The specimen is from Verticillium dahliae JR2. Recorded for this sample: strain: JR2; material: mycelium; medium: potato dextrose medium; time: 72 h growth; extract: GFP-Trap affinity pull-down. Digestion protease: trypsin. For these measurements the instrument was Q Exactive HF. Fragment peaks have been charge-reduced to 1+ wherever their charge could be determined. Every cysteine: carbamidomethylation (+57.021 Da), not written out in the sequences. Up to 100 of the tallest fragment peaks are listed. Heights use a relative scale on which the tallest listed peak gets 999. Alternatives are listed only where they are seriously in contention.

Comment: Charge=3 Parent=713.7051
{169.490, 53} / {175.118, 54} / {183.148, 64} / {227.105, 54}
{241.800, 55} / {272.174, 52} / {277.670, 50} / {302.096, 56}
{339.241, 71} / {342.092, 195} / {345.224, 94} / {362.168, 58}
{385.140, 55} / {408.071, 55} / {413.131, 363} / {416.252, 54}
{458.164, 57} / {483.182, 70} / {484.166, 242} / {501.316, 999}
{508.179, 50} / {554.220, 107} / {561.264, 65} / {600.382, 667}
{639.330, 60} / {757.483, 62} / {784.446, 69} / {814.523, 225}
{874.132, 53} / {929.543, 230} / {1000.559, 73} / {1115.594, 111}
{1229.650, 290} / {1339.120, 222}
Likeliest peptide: QDDAAAPLKNDADTLVGVVAR
Estimated probability: 99%
Theoretical neutral mass: 2138.0968 Da
Matched intensity: 79%
Bond coverage: 10 of 20
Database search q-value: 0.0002
Order taken from the database: Q1-A6, P7-K9, T14-L15, G17-V18, V19-A20
Fragment ions:
| m/z | ion |
|---|---|
| 175.118 | y1 |
| 345.224 | y3 |
| 501.316 | y5 |
| 600.382 | y6 |
| 814.523 | y8 |
| 929.543 | y9 |
| 1000.559 | y10 |
| 1115.594 | y11 |
| 1229.650 | y12 |
| 784.446 | y15 2+ |
| 342.092 | b3-NH3 |
| 413.131 | b4-NH3 |
| 483.182 | b5-H2O |
| 484.166 | b5-NH3 |
| 554.220 | b6-H2O |
| 561.264 | b11-H2O 2+ |
| 302.096 | internal-DDA |
| 339.241 | internal-PLK |